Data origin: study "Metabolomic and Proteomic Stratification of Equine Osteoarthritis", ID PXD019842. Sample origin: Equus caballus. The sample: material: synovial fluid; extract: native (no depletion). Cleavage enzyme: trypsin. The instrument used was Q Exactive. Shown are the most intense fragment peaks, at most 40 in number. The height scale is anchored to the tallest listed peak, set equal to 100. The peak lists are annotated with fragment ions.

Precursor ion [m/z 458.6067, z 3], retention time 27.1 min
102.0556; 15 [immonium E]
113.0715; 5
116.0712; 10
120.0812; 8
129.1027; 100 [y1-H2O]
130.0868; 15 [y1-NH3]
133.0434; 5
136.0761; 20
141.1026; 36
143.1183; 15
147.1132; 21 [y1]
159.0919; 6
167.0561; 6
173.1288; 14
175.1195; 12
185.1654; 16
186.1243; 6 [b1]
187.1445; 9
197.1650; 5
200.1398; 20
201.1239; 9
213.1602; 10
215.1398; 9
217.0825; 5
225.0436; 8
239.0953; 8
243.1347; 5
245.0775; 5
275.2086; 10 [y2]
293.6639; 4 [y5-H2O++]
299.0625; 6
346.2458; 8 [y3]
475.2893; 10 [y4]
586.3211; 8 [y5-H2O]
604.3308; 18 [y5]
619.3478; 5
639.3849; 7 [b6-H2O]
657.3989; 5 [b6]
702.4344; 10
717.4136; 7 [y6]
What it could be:
1. [Carbamidomethyl]-KSLLGTLEEAKK (low)
2. K[Carbamidomethyl]SLLGTLEEAKK (very low)
From protein: Clusterin (CLU, Q29482); Location: 67-78; Species: Equus caballus